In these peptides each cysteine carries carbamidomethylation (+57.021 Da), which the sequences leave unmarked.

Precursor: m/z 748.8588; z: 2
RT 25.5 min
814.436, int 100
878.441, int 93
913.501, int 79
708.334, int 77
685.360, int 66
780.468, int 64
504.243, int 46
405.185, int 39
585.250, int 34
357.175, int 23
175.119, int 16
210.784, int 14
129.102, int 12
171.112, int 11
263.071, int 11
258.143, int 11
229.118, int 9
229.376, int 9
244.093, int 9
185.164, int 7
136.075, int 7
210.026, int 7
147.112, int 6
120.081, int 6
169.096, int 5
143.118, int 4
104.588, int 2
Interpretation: SGIM(+15.99)DVAVSM(+15.99)VEAR
Match confidence: 90%
Precursor mass error: +1.3 ppm | Matched intensity: 39% | Bonds covered: 4 of 13 | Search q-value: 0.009 | Source protein: acetyl-CoA carboxytransferase (CHLRE_12g519100v5, A8J646) | Location: 456-469 | Taxon: Chlamydomonas reinhardtii
Fragment matches:
175.119	y1
258.143	b3
708.334	y6
814.436	y8-CH4SO
878.441	y8

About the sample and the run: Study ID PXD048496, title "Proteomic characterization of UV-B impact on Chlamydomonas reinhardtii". Taxon: Chlamydomonas reinhardtii. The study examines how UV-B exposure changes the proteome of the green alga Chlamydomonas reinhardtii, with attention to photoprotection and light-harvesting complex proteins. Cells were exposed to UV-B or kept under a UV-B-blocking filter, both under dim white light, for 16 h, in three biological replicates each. Recorded for this sample: material: cells, membrane-enriched pellet; treatment: control (UV-B blocked); time: 16 h; medium: High Salt Medium. Digestion enzyme: trypsin. Mass spectrometer: Q Exactive HF.